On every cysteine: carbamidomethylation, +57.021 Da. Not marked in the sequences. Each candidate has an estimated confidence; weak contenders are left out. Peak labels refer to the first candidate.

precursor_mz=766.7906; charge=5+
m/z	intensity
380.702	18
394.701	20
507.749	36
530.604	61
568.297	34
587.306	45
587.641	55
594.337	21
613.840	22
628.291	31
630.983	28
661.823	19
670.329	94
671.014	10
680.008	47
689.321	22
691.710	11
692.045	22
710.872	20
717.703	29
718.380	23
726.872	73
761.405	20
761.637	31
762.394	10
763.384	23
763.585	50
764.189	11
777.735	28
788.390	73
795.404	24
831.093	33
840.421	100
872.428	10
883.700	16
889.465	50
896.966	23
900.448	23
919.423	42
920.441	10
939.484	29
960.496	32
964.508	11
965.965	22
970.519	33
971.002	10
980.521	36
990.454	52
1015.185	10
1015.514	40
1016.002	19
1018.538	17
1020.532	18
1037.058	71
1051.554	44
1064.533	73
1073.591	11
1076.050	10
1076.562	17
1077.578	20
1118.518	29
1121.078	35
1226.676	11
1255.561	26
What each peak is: y5 at 689.321; y7 at 919.423; y8 at 990.454; y9 at 1118.518; y10 at 1255.561; y10^2+ at 628.291; y14^2+ at 840.421; y15^2+ at 896.966; y18^2+ at 1064.533; y19^2+ at 1121.078; y21^3+ at 831.093; y24^3+ at 939.484; b7 at 788.390; b7^2+ at 394.701; b9^2+ at 507.749; b12^2+ at 670.329; b13^2+ at 726.872; b14^2+ at 795.404; b14^3+ at 530.604; b15^3+ at 568.297; b16^3+ at 587.306; b17^3+ at 630.983; b18^3+ at 680.008; b19^2+ at 1076.050; b19^3+ at 717.703; b12-NH3^2+ at 661.823; prec-NH3^5+ at 763.384; b16^3+ M+1 at 587.641; prec-NH3^5+ M+1 at 763.585
Proposed peptide: NSVHRGHPEPLDLHLGMFLPTLLHQATEEQQER
Confidence: strong, 90%
Calculated mass: 3828.9118 Da
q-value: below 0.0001
From protein: Acyl-coenzyme A oxidase (Q8BW35)
Protein positions: 90-122
Organism: Mus musculus
Order taken from the database: N1-H7, P8-E9, P10-D12, P20-L23, T27-E28, E29-R33

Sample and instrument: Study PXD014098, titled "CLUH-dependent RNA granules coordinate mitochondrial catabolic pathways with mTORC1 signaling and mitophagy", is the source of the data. Species: Mus musculus. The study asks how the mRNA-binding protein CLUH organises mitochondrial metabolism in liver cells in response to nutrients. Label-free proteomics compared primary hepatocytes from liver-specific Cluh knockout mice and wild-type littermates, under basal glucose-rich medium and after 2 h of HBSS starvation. Sample conditions: material: primary hepatocytes; genotype: liver-specific Cluh knockout. The protease used was trypsin. Spectra were recorded on Q Exactive using HCD fragmentation.